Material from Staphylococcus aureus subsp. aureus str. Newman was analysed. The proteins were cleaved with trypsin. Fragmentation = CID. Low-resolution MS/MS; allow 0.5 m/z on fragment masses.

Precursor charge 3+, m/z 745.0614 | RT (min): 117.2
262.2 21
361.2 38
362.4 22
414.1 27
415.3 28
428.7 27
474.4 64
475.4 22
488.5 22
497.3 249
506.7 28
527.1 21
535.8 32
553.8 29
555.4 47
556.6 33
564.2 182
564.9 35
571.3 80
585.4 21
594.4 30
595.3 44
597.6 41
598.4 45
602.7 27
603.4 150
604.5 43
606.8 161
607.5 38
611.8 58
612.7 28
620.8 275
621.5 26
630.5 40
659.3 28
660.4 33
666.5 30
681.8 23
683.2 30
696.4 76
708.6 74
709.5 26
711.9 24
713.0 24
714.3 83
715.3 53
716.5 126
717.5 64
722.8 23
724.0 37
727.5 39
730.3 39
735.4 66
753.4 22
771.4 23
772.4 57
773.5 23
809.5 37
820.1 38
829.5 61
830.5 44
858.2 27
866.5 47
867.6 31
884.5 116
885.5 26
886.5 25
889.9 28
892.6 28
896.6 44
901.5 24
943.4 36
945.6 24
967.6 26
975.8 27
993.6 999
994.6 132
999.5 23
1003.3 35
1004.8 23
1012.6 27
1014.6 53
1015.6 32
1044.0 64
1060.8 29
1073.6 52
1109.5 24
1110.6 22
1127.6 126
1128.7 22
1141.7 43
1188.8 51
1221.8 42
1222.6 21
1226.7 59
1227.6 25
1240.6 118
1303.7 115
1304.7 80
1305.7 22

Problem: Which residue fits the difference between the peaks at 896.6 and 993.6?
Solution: The distance between the peaks is 97.0, which fits the residue mass of proline (P), 97.1.

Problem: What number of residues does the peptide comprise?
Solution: Residues: 20.

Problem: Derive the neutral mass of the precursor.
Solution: By the relation M = (m/z − 1.00728) × 3, M is 2232.162 Da.

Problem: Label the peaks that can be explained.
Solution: 595.3 -> y5, 809.5 -> y7, 896.6 -> y8, 993.6 -> y9, 497.3 -> y9 2+, 1221.8 -> y11, 714.3 -> b6, 771.4 -> b7, 884.5 -> b8, 1012.6 -> b9, 1127.6 -> b10, 564.2 -> b10 2+, 1240.6 -> b11, 620.8 -> b11 2+, 885.5 -> b8 13C, 1128.7 -> b10 13C

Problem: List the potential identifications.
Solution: EEREAVGIQDLPSTLYTALK
Confidence in the match: 0.99

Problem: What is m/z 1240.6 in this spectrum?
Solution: Identity of m/z 1240.6: b11 - the first 11 residues (EEREAVGIQDL), charge 1+.